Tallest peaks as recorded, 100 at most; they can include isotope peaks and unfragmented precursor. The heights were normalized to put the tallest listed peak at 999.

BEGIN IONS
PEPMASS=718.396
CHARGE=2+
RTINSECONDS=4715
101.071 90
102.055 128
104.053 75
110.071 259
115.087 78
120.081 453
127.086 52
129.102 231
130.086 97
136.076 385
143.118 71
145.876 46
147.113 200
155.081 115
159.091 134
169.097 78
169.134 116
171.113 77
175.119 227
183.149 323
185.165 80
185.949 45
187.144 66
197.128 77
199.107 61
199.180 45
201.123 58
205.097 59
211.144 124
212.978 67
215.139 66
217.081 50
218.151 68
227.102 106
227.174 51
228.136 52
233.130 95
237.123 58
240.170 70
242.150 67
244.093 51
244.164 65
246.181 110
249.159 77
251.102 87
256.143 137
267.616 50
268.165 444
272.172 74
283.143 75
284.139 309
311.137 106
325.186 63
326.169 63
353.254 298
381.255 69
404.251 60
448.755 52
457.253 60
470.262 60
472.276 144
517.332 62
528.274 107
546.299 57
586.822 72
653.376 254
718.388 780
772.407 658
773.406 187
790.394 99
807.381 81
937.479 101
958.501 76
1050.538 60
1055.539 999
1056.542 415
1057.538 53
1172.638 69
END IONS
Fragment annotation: 101.071 -> immonium Q | 120.081 -> immonium F | 143.118 -> a2 | 159.091 -> immonium W | 171.113 -> b2 | 175.119 -> y1 | 240.170 -> a3 | 268.165 -> b3 | 272.172 -> y2 | 528.274 -> y9 2+ | 772.407 -> y7 | 773.406 -> y7 iso1 | 1055.539 -> y9 | 1056.542 -> y9 iso1 | 1057.538 -> y9 iso2
Proposed sequence: LGPLPWPAGFQPR 0.99
Theoretical neutral mass: 1434.7772 Da
Explained intensity: 36%
Bond coverage: 6 of 12
Taxon: Bos taurus
Residues the ladder does not order: L1-G2, P5-W6, P7-Q11

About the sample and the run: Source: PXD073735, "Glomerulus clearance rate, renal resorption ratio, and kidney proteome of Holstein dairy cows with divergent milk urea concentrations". Origin (species): Bos taurus. The sample: strain: German Holstein; material: kidney cortex and medulla; medium: total mixed ration, 15% crude protein. For digestion, trypsin was used. Measured on Q Exactive HF.